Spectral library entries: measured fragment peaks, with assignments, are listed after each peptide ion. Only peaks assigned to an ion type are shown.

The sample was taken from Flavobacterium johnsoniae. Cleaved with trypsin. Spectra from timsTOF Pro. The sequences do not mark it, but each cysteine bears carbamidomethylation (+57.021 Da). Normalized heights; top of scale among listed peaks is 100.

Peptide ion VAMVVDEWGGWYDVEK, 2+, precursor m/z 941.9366
302.15 9 b3
373.23 7 a4
401.22 68 b4
482.27 11 b5-H2O
490.24 16 y4
500.29 57 b5
615.32 67 b6
653.31 22 y5
741.82 21 y12 2+
744.36 47 b7
839.39 31 y6
883.39 9 y15-H2O 2+
930.45 32 b8
953.45 15 y8
1139.51 32 y9
1482.65 26 y12
1882.86 100 p
How sure: 99%

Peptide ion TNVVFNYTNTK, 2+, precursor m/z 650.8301
216.10 22 b2
287.17 8 a3
298.13 11 b3-NH3
315.16 35 b3
386.24 14 a4
414.24 21 b4
463.24 34 y4
600.30 3 y10 2+
626.31 23 y5
642.32 16 p-NH3 2+
675.35 6 b6
740.36 34 y6
869.43 10 y7-H2O
887.42 100 y7
969.45 5 y8-NH3
986.49 78 y8
1053.48 5 b9
1085.57 18 y9
How sure: 99%

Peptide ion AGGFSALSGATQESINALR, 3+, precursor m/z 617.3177
359.24 17 y3
402.18 20 b5-H2O
444.21 14 internal-ESIN
473.29 55 y4
507.27 12 y9-H2O 2+
516.28 24 y9 2+
586.37 33 y5
623.83 12 y12 2+
673.40 86 y6
680.37 9 y13 2+
706.88 24 y14-H2O 2+
730.36 10 b9-H2O
750.39 11 y15-H2O 2+
784.45 20 y7-H2O
801.38 14 b10-H2O
802.44 100 y7
819.41 26 b10
920.45 10 b11
930.50 30 y8
1048.49 11 b12
How sure: 99%